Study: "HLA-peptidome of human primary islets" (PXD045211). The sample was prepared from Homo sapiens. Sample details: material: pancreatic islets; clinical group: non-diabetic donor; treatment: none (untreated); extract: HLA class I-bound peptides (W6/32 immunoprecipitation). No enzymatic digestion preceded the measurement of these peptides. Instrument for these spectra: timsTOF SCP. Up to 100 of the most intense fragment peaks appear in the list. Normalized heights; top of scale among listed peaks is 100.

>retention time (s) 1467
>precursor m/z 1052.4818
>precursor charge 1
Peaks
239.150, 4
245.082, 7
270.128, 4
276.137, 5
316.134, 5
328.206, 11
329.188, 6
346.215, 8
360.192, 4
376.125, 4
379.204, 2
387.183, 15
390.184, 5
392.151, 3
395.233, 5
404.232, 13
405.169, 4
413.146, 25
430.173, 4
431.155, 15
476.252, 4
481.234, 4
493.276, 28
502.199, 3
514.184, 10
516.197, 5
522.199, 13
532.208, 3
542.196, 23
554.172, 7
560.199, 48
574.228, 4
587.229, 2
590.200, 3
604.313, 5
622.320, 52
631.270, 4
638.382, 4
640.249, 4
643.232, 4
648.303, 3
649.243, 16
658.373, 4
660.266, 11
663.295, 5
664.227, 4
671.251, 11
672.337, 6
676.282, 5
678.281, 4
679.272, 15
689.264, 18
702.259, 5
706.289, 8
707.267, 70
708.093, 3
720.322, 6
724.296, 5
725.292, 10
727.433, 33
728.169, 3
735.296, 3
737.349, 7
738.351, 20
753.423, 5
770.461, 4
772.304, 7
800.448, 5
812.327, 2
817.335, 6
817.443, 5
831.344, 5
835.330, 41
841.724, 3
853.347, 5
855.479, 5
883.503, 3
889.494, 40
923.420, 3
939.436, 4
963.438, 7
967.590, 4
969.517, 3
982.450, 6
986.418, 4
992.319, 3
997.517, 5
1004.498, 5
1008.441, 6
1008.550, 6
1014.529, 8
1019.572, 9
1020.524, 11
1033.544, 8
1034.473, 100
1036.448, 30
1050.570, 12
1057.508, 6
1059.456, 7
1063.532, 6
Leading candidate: EWDEFQKA 99%
Mods: none; Formula: C48H65N11O16; Monoisotopic mass: 1051.4611 Da; Bonds covered: 7 of 7; Protein match: Zinc finger protein 830 (ZNF830, Q96NB3); Protein's organism: Homo sapiens; Precursor neutral mass: 1051.475 Da; Residues the ladder does not order: none
Matched peaks:
| m/z | ion |
|---|---|
| 1034.473 | precursor-H2O+ |
| 707.267 | b(5)+ |
| 622.320 | y(5)+ |
| 560.199 | b(4)+ |
| 835.330 | b(6)+ |
| 493.276 | y(4)+ |
| 542.196 | b(4)-H2O+ |
| 689.264 | b(5)-H2O+ |
| 431.155 | b(3)+ |
| 679.272 | a(5)+ |
| 404.232 | int FQK |
| 346.215 | y(3)+ |
| 737.349 | y(6)+ |
| 963.438 | b(7)+ |
| 720.322 | y(6)-NH3+ |
| 276.137 | int FQ |
| 604.313 | y(5)-H2O+ |
| 316.134 | b(2)+ |
| 476.252 | y(4)-NH3+ |
| 392.151 | int DEF |
| 923.420 | y(7)+ |
| 532.208 | a(4)+ |